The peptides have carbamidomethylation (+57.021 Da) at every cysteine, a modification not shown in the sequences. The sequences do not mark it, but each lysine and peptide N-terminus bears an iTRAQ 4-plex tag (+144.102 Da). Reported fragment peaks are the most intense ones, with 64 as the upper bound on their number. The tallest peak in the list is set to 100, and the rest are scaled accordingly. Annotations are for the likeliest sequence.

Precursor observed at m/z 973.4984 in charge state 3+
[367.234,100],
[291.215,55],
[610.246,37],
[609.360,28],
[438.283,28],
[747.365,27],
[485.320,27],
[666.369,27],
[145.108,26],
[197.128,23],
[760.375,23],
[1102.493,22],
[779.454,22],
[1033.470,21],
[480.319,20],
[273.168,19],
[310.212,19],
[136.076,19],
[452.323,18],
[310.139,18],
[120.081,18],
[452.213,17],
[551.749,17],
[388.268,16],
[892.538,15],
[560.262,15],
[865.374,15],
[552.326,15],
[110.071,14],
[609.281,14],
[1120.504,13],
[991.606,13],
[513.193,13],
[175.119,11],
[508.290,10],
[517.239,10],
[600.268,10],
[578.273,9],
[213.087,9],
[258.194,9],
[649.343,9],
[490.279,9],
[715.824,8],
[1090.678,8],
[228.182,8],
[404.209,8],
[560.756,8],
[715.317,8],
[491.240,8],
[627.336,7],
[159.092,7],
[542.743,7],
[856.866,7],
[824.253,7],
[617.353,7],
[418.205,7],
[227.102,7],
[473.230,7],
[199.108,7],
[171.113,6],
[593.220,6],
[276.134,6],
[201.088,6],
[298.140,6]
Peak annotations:
m/z 291.22: y1+
m/z 438.28: y2+
m/z 552.33: y3+
m/z 666.37: y4+
m/z 779.45: y5+
m/z 892.54: y6+
m/z 991.61: y7+
m/z 1090.68: y8+
m/z 258.19: b1+
m/z 508.29: b3+
m/z 760.38: b5+
m/z 1033.47: b8+
m/z 517.24: b8++
m/z 1120.50: b9+
m/z 560.76: b9++
m/z 609.28: b10++
m/z 715.32: b12++
m/z 865.37: b15++
m/z 649.34: y4-NH3+
m/z 490.28: b3-H2O+
m/z 627.34: b4-H2O+
m/z 1102.49: b9-H2O+
m/z 551.75: b9-H2O++
m/z 856.87: b15-NH3++
m/z 213.09: internal PD
m/z 310.14: internal PPD
m/z 513.19: internal PDAND
m/z 610.25: internal PPDAND
m/z 110.07: Imm-H
m/z 120.08: Imm-F
m/z 136.08: Imm-Y
m/z 145.11: whole tag
m/z 715.82: b12++ isotope
Proposed peptide: IYSHDGTDSPPDANDVVVILNNFK
Match probability: 0.99
Modified residues: only the fixed ones
Precursor error: +1.1 ppm
Intensity explained: 54%
Bond coverage: 16 of 23
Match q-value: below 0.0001
Source protein: UDP-glucose:glycoprotein glucosyltransferase 1 (Uggt1, Q6P5E4)
Location: 1178-1201
Organism: Mus musculus
Neutral mass: 2917.473 Da
Stretches of unproven order: Y2-S3, H4-D5, G6-D8, P11-D12, A13-D15

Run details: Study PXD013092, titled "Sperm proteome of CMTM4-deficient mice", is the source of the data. Organism(s): Mus musculus. Recorded for this sample: material: sperm; itraq mix: Cmtm4 knockout and wild type. Protein cleavage by trypsin. Tandem mass spectra were obtained on Q Exactive.